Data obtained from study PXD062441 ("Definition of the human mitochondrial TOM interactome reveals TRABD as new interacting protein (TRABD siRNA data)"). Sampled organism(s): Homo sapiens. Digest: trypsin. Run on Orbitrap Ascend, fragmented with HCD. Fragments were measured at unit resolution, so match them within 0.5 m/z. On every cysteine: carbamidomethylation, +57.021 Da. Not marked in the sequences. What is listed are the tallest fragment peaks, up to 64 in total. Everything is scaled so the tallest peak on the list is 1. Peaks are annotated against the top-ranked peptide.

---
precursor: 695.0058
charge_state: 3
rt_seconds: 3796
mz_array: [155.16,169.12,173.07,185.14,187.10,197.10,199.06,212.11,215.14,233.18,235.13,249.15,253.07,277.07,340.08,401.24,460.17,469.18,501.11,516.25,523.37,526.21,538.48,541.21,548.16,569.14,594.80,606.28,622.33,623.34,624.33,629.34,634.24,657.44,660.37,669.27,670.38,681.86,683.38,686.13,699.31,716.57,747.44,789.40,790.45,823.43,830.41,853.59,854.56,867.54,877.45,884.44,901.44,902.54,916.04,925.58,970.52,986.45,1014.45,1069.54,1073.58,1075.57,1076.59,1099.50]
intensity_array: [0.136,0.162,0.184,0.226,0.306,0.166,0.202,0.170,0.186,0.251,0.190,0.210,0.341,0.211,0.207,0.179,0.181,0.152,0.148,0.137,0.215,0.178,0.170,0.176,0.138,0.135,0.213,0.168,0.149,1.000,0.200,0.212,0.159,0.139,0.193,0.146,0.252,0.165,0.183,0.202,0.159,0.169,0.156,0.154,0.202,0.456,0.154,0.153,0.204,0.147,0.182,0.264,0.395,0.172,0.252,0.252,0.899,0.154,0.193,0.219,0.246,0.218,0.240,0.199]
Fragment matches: [(623.34, "y5"), (970.52, "y8"), (823.43, "y7"), (901.44, "b9"), (884.44, "y16²⁺ or b9-NH3"), (1069.54, "y9"), (624.33, "y5+i"), (1014.45, "b10"), (173.07, "a2"), (526.21, "y4"), (902.54, "b9+i"), (606.28, "y5-NH3"), (699.31, "b7-H2O"), (830.41, "b8"), (155.16, "y1")]
Peptide: AEDNADTLALVFEAPNQEK(+8.01)
Estimated confidence: 0.99
Mods: a heavy SILAC label on K19
Theoretical neutral mass: 2081.9997 Da
Mass error: -2.0 ppm
Share of listed intensity explained: 34%
Backbone bonds with an ion: 8 of 18
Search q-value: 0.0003
Protein match: Proliferating cell nuclear antigen (PCNA, P12004)
Observed mass: 2081.996 Da
Order taken from the database: A1-L8, E13-A14, N16-E18